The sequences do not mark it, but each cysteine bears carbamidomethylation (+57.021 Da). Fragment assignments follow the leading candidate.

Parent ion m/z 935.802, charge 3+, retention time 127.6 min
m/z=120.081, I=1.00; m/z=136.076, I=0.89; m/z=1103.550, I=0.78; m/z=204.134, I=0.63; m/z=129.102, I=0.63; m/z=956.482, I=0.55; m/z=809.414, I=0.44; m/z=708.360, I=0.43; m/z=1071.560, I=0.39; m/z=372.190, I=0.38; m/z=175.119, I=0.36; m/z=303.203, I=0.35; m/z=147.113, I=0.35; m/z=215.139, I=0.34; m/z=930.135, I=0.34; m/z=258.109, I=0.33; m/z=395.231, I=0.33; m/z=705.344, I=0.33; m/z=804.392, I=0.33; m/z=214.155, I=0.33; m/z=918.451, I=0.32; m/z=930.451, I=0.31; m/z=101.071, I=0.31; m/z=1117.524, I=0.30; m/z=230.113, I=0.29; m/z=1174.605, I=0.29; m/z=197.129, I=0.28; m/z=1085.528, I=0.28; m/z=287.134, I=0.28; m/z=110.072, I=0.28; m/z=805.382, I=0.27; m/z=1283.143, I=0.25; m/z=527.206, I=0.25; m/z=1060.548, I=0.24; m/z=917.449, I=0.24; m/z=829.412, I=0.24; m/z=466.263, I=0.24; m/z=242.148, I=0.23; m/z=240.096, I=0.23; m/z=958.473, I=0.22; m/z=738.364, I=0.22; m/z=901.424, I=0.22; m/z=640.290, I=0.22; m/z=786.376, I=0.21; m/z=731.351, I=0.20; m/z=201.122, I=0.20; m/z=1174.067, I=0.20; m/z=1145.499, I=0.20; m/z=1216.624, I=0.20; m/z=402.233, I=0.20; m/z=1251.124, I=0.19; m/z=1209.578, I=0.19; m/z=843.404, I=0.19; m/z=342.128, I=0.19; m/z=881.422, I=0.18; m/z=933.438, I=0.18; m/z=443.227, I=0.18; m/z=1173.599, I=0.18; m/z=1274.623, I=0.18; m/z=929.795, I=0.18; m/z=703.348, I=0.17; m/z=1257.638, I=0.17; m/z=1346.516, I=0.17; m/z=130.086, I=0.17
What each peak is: 101.07 a1 | 110.07 immonium H | 120.08 immonium F | 129.10 y1-H2O | 130.09 y1-NH3 | 136.08 immonium Y | 147.11 y1 | 204.13 y2 | 214.16 internal-QL-CO | 230.11 a2 | 240.10 b2-H2O | 242.15 internal-QL | 258.11 b2 | 287.13 internal-TGQ | 303.20 y3 | 342.13 b3-NH3 | 466.26 y4 | 527.21 b5-NH3 | 640.29 b6-NH3 | 705.34 b12-NH3++ | 708.36 y7 | 786.38 b13-H2O++ | 809.41 y8 | 843.40 b14-NH3++ | 881.42 b8-H2O | 929.80 prec-H2O+++ | 930.14 prec-NH3+++ | 956.48 y9 | 1085.53 y10-H2O | 1103.55 y10 | 1216.62 y11 | 1274.62 y22++
ID: QETGQLLEHKFDYIFFTGNAYVGK
Assignment confidence: very likely, 90%
Chemical formula: C131H189N31O38
Bonds covered: 10 of 23
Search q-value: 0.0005
Source protein: Aldehyde dehydrogenase family 3 member B1 (Aldh3b1, Q80VQ0)
Protein positions: 171-194
Organism: Mus musculus

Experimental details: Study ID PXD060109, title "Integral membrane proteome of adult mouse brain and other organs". The material is from Mus musculus. Sample conditions: genotype: wild type; material: lung; extract: integral membrane fraction (carbonate-extracted); time: adult. Protease for the digest: trypsin.